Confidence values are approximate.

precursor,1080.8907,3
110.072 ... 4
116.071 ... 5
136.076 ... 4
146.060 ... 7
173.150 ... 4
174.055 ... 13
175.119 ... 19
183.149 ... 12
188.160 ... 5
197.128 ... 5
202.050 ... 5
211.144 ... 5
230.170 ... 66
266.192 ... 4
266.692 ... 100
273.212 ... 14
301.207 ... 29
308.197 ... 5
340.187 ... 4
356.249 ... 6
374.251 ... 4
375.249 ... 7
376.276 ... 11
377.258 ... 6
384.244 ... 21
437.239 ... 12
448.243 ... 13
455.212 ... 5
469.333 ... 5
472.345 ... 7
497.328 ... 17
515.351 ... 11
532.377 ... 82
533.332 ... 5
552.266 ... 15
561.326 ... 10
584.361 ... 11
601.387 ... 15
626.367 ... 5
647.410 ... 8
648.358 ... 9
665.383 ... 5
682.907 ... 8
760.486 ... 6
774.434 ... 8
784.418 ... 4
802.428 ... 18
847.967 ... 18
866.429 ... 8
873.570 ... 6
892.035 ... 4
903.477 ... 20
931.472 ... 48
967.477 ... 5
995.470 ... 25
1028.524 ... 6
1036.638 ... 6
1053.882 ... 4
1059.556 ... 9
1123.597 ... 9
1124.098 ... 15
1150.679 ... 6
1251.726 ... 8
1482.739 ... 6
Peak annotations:
175.119 y1
532.377 y2
266.692 y2++
647.410 y3
760.486 y4
873.570 y5
1036.638 y6
1150.679 y7
1251.726 y8
626.367 y8++
682.907 y9++
847.967 y13++
1123.597 y18++
301.207 b1
448.243 b2
561.326 b3
648.358 b4
866.429 b5
995.470 b6
515.351 y2-NH3
384.244 b2-CH4SO
497.328 b3-CH4SO
584.361 b4-CH4SO
802.428 b5-CH4SO
931.472 b6-CH4SO
1028.524 b7-CH4SO
1482.739 b11-CH4SO
273.212 a1
533.332 a3
967.477 a6
1059.556 prec-CH4SO+++
183.149 internal PL-CO
211.144 internal PL
308.197 internal PPL
340.187 internal PLE
437.239 internal EPPL
455.212 internal PLED
552.266 internal PPLED
136.076 imm. Y
230.170 tag ion
1124.098 y18++ 13C
Rank 1: (tmt)-AM(ox)LSW(diox)EPPLEDGGSEITNYIIDK(tmt)R
How sure: probable
Modified residues: a TMT 6/10/11-plex tag on the N-terminus, oxidation on M2, dioxidation on W5 and a TMT 6/10/11-plex tag on K23
Calculated monoisotopic mass: 3239.6426 Da
Intensity explained: 81%
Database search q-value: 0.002
Protein's organism: Mus musculus
Measured neutral mass: 3239.650 Da

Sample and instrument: Source organism: Mus musculus. Recorded for this sample: strain: C57BL/6 background; material: tibialis anterior muscle; health: mixed: healthy and Duchenne muscular dystrophy models; time: 80 weeks of age; multiplexed genotypes: wild type, mdx, mdx52 (3 mice each); fraction: IEF fraction 34. The digesting enzyme was trypsin. Measured on Q Exactive (HCD).